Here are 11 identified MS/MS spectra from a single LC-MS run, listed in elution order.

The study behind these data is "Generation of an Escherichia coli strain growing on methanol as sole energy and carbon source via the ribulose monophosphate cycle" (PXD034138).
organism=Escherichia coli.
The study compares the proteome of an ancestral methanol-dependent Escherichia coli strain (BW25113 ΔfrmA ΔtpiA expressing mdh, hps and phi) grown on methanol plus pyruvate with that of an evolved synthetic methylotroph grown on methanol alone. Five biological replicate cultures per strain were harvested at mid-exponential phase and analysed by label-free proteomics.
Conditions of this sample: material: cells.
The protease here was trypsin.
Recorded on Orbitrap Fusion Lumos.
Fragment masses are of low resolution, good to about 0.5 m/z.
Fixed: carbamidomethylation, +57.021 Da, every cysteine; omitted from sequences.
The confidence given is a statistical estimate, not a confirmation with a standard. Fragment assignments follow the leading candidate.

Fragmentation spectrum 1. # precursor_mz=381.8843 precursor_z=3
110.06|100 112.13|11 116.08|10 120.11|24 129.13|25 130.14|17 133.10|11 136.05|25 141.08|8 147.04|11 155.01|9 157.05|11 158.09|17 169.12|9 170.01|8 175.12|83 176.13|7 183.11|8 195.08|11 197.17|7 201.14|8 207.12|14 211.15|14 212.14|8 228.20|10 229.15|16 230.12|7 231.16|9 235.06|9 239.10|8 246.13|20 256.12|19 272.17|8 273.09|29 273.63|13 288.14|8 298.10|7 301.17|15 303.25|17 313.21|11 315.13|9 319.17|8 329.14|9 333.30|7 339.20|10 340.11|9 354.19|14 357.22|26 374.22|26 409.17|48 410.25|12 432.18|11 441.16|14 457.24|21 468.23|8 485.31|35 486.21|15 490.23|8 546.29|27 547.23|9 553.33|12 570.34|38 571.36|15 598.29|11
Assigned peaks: Imm-H at 110.06 | Imm-Y at 136.05 | y1-H2O at 157.05 | y1-NH3 at 158.09 | y1 at 175.12 | y2-NH3 at 229.15 | b2-NH3 at 239.10 | y2 at 246.13 | b2 at 256.12 | y4 2+ at 273.63 | b3-H2O at 339.20 | b3 at 357.22 | y3 at 409.17 | y3 13C at 410.25 | b4 or b8 2+ at 485.31 | y4 at 546.29 | y4 13C at 547.23 | b5 at 598.29
Leading candidate: RVTQLHYAR - almost certain, 99%

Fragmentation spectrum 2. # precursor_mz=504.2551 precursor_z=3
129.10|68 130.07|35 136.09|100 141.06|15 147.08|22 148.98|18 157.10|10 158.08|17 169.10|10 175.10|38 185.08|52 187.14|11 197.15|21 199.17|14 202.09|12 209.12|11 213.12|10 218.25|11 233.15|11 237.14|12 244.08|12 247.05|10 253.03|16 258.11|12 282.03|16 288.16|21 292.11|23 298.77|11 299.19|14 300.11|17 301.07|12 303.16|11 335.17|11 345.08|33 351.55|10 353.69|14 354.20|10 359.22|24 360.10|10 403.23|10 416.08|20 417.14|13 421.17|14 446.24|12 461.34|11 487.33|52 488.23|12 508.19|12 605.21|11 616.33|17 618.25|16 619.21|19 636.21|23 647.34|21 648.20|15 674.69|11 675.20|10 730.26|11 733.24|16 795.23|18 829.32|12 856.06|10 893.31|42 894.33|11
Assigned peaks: y1-H2O at 129.10 | Imm-Y at 136.09 | y1 at 147.08 | a2 at 237.14 | b2-H2O at 247.05 | y2 at 303.16 | b3-H2O at 403.23 | b3 at 421.17 | y4 at 487.33 | y4 13C at 488.23 | y5 at 618.25 | b5 at 647.34 | y6 at 733.24 | b7 at 893.31 | b7 13C at 894.33
Leading candidate: YTRPEMDMAIRK - almost certain, 99%

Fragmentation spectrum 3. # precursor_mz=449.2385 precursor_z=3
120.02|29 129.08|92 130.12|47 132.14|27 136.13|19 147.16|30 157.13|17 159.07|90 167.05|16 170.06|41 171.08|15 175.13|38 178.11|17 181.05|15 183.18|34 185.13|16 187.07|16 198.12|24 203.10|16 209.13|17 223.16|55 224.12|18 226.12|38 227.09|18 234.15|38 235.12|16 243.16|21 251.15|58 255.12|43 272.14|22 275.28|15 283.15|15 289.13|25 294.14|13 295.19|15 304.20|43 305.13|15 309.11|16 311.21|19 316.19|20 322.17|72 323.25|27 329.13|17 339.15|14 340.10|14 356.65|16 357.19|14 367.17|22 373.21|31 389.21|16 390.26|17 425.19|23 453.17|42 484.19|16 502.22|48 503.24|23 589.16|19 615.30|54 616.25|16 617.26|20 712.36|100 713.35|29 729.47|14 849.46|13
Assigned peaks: Imm-F at 120.02 | y1-H2O at 157.13 | Imm-W at 159.07 | y1 at 175.13 | a2 at 198.12 | b2-NH3 at 209.13 | b2 at 226.12 | y2 at 304.20 | b3-H2O at 322.17 | b3 at 340.10 | b5 at 615.30 | b5 13C at 616.25
Leading candidate: QPNKFVAAWER - almost certain, 98%

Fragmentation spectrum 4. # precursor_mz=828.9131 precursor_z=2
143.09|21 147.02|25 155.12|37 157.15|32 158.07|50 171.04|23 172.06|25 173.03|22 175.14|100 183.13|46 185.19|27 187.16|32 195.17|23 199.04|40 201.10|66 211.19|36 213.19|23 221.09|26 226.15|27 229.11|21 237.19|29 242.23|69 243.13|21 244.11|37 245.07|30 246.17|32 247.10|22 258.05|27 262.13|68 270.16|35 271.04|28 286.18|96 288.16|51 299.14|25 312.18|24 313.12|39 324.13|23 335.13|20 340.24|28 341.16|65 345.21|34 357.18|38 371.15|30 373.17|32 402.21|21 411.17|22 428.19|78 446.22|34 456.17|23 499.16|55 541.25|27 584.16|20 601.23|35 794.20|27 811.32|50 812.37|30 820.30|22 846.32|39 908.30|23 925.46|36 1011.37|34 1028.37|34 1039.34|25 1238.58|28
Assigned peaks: y1-H2O at 157.15 | y1 at 175.14 | a2 at 226.15 | b2-NH3 at 237.19 | y2 at 262.13 | b4-H2O at 446.22 | y5-NH3 at 584.16 | y5 at 601.23 | b7 at 811.32 | b7 13C at 812.37 | y7 at 846.32 | b8-NH3 at 908.30 | b8 at 925.46 | b9-NH3 at 1039.34 | a11 at 1238.58
Leading candidate: RPLPTMDNMPIESR - highly likely, 90%

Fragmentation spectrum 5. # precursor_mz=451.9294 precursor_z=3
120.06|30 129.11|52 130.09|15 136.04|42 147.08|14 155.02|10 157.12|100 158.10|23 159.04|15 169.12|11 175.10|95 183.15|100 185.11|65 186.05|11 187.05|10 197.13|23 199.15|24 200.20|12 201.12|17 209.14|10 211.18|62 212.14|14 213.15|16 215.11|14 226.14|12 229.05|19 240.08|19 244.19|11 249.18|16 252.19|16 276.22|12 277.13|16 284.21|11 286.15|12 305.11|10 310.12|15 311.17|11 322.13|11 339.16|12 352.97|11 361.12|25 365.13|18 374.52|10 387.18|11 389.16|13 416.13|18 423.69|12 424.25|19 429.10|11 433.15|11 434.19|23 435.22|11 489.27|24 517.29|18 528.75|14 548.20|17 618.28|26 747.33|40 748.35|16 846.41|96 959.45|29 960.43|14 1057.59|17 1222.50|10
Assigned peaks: a2 or y1-H2O at 157.12 | y1 at 175.10 | b2 at 185.11 | y3 at 361.12 | y7 2+ at 423.69 | b8 2+ at 433.15 | y4 at 489.27 | y9 2+ at 528.75 | y5 at 618.28 | y6 at 747.33 | y6 13C at 748.35 | y7 at 846.41 | y8 at 959.45 | y8 13C at 960.43
Leading candidate: ALLPLVEEKADR - almost certain, 99%

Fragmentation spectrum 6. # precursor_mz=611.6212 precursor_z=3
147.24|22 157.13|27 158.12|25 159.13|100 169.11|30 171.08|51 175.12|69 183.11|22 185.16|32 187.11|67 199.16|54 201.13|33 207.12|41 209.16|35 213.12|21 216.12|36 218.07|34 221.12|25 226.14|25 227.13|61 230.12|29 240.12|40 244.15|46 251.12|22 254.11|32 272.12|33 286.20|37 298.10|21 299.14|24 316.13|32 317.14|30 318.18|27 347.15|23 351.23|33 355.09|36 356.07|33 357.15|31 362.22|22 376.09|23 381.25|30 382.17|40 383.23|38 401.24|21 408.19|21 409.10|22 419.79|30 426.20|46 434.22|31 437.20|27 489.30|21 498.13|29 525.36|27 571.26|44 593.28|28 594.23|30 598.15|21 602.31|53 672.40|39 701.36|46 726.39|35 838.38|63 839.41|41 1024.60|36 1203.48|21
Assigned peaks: y1 at 147.24 | Imm-W at 159.13 | b2-H2O at 169.11 | b2 at 187.11 | y2 at 218.07 | b3 at 286.20 | y3 at 347.15 | b8 2+ at 409.10 | b5-H2O at 426.20 | y4 at 434.22 | y5 at 571.26 | y11-H2O 2+ at 593.28 | y11 2+ at 602.31 | b7 at 701.36 | y11 at 1203.48
Leading candidate: EGVTGWADTTMLHSEAK - almost certain, 99%

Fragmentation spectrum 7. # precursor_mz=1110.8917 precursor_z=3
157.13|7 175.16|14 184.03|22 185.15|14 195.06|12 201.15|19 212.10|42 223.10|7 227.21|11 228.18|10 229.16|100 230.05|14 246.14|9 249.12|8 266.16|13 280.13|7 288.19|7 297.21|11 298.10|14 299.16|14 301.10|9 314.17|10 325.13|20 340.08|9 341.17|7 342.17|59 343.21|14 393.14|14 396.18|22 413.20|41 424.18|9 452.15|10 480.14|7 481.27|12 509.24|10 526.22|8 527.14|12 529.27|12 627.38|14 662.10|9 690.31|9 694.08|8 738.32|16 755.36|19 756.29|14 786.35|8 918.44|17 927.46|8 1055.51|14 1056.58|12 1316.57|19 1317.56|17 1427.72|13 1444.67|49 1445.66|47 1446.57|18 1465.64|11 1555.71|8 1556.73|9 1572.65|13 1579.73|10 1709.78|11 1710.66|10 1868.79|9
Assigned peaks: b2 at 229.16 | a3 at 314.17 | b3-NH3 at 325.13 | b3 at 342.17 | b4-NH3 at 396.18 | b4 at 413.20 | b5-NH3 at 509.24 | b5 at 526.22 | y4 at 529.27 | y6-NH3 at 738.32 | y6 at 755.36 | y7 at 918.44 | y8 at 1055.51 | y11-NH3 at 1427.72 | y11 at 1444.67 | y11 13C at 1445.66 | y12-NH3 at 1555.71 | y12-NH3 13C at 1556.73 | y12 at 1572.65 | y13 at 1709.78 | y13 13C at 1710.66 | b17-H2O at 1868.79
Leading candidate: NNIAIITSYNDMLSAHQPYEHYPEIIRK - highly likely, 90%

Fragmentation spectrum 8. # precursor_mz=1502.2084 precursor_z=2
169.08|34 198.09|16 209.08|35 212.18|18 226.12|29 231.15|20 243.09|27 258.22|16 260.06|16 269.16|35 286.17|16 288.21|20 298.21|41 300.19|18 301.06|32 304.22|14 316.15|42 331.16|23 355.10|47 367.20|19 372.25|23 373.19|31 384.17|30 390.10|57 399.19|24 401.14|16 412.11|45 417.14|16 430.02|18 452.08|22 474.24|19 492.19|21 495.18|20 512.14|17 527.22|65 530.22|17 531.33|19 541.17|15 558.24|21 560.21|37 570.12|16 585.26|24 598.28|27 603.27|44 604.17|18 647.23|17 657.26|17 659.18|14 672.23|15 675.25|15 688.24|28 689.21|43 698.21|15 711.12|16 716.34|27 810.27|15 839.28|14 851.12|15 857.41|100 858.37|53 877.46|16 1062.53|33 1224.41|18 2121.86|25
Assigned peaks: b2-NH3 at 226.12 | b2 at 243.09 | y2 at 260.06 | y3 at 331.16 | b3-H2O at 372.25 | b3-NH3 at 373.19 | b3 at 390.10 | a5 at 530.22 | b5-NH3 at 541.17 | b5 at 558.24 | y5 at 560.21 | y6-NH3 at 672.23 | b6-NH3 at 688.24 | y6 at 689.21 | y8-H2O at 839.28 | y8 at 857.41 | y8 13C at 858.37 | y11 at 1224.41
Leading candidate: NKFPAFTGELPNGDQYYGFPAENDALK - highly likely, 90%

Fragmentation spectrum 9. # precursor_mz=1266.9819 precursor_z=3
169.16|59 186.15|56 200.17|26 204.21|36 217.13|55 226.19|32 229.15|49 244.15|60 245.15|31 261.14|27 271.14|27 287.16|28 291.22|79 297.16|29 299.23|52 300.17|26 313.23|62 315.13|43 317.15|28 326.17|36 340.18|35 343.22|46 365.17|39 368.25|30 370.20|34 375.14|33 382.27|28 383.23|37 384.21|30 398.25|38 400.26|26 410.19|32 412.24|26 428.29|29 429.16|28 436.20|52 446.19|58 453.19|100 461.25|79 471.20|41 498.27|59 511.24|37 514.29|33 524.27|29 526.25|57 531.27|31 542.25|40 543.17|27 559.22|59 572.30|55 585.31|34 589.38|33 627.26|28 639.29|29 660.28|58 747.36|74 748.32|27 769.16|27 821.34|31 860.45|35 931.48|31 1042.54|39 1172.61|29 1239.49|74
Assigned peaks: y2 at 204.21 | a2 at 217.13 | y3 at 291.22 | y5 at 461.25 | b5 at 559.22 | y6 at 589.38 | y7 at 660.28 | y8 at 747.36 | y8 13C at 748.32 | y9 at 860.45 | y10 at 931.48 | b20 2+ at 1042.54 | y12 at 1172.61
Leading candidate: IMENALTANNNKIDAVVASNDATAGGAIQALSAQGLSGK - highly likely, 90%

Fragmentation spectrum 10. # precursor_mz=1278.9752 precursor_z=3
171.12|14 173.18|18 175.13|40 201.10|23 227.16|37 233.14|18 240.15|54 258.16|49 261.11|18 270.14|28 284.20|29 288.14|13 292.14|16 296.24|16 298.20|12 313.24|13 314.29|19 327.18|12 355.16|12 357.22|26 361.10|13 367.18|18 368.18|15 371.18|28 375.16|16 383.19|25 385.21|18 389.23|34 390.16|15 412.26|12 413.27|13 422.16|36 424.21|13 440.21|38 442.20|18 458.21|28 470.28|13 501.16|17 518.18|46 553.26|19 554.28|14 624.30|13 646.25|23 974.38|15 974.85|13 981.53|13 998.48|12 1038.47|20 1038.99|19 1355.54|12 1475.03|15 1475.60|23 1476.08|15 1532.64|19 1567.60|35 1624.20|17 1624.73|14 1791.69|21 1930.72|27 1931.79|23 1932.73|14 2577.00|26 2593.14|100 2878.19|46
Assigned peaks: b2-H2O at 171.12 | y1 at 175.13 | b3-H2O at 258.16 | y2-H2O at 313.24 | y2-NH3 at 314.29 | a4 at 361.10 | b4-H2O at 371.18 | b4 at 389.23 | b5-H2O at 458.21 | y16 2+ at 974.38 | y8-NH3 at 981.53 | y8 at 998.48 | y17 2+ at 1038.47 | y11-NH3 at 1355.54 | y25 2+ at 1475.60 | y27 2+ at 1567.60 | y28 2+ at 1624.20 | y16-NH3 at 1930.72 | y16-NH3 13C at 1931.79 | y21 at 2593.14 | y24 at 2878.19
Leading candidate: TSSLSILAIAGVEPYQEKPGEEYMNEAQLAHFRR - highly likely, 90%

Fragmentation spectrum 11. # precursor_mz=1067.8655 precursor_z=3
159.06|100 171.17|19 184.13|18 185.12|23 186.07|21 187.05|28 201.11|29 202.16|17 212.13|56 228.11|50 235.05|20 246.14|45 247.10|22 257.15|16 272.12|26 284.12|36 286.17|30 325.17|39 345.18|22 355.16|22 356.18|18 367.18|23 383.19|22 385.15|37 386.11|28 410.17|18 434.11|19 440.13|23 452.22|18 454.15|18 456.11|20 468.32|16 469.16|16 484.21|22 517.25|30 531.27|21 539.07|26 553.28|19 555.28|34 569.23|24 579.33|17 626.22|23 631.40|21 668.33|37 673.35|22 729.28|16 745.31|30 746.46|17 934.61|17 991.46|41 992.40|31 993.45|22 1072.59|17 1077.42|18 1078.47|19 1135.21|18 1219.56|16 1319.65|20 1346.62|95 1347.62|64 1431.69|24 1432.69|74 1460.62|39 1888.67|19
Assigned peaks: y2-H2O or b3-H2O at 228.11 | y2 at 246.14 | y3 at 345.18 | y7 2+ at 440.13 | b5-H2O at 456.11 | b10 2+ at 553.28 | y10 2+ at 569.23 | y5 at 579.33 | b7 at 745.31 | b7 13C at 746.46 | b9 at 991.46 | b9 13C at 992.40 | b13 at 1346.62 | b13 13C at 1347.62
Leading candidate: SASDIRDVFINAGIKGEEYDAAWNSFVVK - highly likely, 90%